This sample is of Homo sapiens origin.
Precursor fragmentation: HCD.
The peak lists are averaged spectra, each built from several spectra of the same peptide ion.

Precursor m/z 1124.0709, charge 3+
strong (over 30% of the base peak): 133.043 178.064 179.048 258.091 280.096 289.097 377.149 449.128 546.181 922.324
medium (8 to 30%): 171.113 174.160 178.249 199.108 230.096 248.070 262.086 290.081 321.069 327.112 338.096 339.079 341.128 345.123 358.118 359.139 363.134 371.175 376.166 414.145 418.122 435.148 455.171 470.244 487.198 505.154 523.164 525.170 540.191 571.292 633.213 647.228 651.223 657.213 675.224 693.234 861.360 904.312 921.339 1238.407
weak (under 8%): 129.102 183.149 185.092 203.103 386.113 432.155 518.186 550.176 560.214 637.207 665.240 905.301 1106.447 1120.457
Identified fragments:
y(1) +C[Carbamidomethyl]	179.05
y(2) +T	280.10
y(3) +P	377.15
y(5) +C[Carbamidomethyl]Q	665.24
y(7) +PC[Carbamidomethyl]	922.32
b(2) +TT	203.10
b(3) +C[Carbamidomethyl]	363.13
b(4) +C[Carbamidomethyl]	523.16
b(5) +Q	651.22
b(7) +PI	861.36
b(9) +C[Carbamidomethyl]V	1120.46
y(2)-18	262.09
y(3)-18	359.14
y(4)-18	487.20
y(5)-18	647.23
y(7)-18	904.31
y(7)-17	905.30
b(2)-18	185.09
b(3)-18	345.12
b(4)-18	505.15
b(5)-18	633.21
internal PIC[Carbamidomethyl]	371.18
internal PC[Carbamidomethyl]C[Carbamidomethyl]	418.12
internal C[Carbamidomethyl]C[Carbamidomethyl]Q	449.13
internal PIC[Carbamidomethyl]V	470.24
internal C[Carbamidomethyl]C[Carbamidomethyl]QP	546.18
internal TC[Carbamidomethyl]C[Carbamidomethyl]Q	550.18
internal PIC[Carbamidomethyl]VT	571.29
internal PSC[Carbamidomethyl]C[Carbamidomethyl]ST	693.23
imm. C(cam)	133.04
Proposed peptides:
1) TTC[Carbamidomethyl]C[Carbamidomethyl]QPIC[Carbamidomethyl]VTSC[Carbamidomethyl]C[Carbamidomethyl]QPSC[Carbamidomethyl]C[Carbamidomethyl]STPC[Carbamidomethyl]C[Carbamidomethyl]QPTC[Carbamidomethyl] - probable
Modified residues: carbamidomethylation on C3, carbamidomethylation on C4, carbamidomethylation on C8, carbamidomethylation on C12, carbamidomethylation on C13, carbamidomethylation on C17, carbamidomethylation on C18, carbamidomethylation on C22, carbamidomethylation on C23 and carbamidomethylation on C27; Formula: C125H204N40O49S10; Calculated mass: 3369.1908 Da; Matched intensity: 59%; Cleavages seen: 11 of 26; Source protein: Keratin-associated protein 9-3 (KRTAP9-3, Q9BYQ3); Protein positions: 59-85; Taxon: Homo sapiens